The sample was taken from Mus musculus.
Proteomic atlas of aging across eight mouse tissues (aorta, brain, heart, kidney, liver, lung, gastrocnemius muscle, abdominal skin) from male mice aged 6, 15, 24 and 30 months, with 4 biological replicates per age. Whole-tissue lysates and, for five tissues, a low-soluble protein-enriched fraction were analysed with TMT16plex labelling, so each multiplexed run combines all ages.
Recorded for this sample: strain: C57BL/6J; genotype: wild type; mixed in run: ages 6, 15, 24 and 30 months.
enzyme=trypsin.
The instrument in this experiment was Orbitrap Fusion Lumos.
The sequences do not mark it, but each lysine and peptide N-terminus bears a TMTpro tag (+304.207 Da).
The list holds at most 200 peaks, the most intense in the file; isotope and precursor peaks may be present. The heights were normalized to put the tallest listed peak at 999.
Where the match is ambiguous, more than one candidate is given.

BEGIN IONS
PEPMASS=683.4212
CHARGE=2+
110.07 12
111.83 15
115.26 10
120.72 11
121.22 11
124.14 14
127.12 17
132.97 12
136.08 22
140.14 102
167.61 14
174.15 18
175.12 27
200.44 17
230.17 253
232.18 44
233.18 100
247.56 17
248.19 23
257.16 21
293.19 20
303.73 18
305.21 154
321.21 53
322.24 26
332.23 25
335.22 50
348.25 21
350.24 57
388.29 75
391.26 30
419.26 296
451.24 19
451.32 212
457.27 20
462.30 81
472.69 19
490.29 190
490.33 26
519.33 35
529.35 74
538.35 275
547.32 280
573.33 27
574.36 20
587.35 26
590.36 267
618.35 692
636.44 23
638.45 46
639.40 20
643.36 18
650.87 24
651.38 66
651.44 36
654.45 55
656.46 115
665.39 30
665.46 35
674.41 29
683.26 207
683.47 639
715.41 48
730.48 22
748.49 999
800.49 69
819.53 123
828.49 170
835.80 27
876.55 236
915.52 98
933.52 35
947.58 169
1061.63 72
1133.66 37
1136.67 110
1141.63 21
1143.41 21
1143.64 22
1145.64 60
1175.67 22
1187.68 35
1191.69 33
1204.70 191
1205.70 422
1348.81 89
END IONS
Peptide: NAGAPLSK [high, 99%]
PTMs: only the fixed ones
Precursor error: +0.4 ppm
Explained intensity: 54%
Protein match: RIKEN cDNA 2310002L09 gene (2310002L09Rik, Q9D7L5)
Position in protein: 41-48
Protein's organism: Mus musculus
Observed mass: 1364.828 Da
Annotation:
ion	m/z
tag ion	305.21
a1	391.26
b1	419.26
y1	451.32
a2	462.30
b2	490.29
a3	519.33
y2	538.35
b3	547.32
a4	590.36
b4	618.35
y3	651.44
precursor-18^2	674.41
b5	715.41
y4-18	730.48
y4	748.49
a6	800.49
y5	819.53
b6	828.49
y6	876.55
b7	915.52
y7	947.58